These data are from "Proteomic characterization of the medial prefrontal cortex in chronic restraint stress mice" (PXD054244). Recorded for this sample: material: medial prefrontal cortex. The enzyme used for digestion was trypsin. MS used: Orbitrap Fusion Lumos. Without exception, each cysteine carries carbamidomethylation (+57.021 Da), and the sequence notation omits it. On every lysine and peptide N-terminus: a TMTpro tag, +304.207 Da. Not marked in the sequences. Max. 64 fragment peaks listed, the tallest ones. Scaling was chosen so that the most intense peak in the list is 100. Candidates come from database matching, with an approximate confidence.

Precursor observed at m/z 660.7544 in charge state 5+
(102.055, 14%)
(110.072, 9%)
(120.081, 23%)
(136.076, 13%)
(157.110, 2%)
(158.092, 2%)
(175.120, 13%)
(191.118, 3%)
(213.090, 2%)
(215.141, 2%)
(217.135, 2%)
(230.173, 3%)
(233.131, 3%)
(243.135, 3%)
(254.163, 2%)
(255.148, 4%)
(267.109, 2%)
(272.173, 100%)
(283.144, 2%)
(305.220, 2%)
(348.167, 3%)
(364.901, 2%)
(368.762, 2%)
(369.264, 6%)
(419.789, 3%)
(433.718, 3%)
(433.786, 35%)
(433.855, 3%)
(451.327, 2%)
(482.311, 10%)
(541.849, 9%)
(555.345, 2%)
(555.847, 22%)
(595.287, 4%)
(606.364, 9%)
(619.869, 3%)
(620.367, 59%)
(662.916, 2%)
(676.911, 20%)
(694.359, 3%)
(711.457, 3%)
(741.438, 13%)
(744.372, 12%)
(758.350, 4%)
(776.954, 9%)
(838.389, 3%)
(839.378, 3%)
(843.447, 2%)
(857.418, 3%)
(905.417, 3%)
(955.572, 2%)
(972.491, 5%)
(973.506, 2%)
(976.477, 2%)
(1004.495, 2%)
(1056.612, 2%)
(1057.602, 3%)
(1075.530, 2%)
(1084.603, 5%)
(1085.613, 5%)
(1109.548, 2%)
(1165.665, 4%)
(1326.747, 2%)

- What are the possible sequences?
  KEPFELEAFYTNLHEVPYPDPR 99%

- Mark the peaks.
  y1 175.120 | y2 272.173 | y6 744.372 | y7 843.447 | y8 972.491 | y9 1109.548 | b1++ 369.264 | b2++ 433.786 | b3++ 482.311 | b4++ 555.847 | b5++ 620.367 | b6++ 676.911 | b7++ 741.438 | b8++ 776.954 | y1-H2O 157.110 | y1-NH3 158.092 | y2-H2O 254.163 | y2-NH3 255.148 | PD internal 213.090 | EL-CO internal 215.141 | EL internal 243.135 | HE internal 267.109 | imm E 102.055 | imm H 110.072 | imm F 120.081 | imm Y 136.076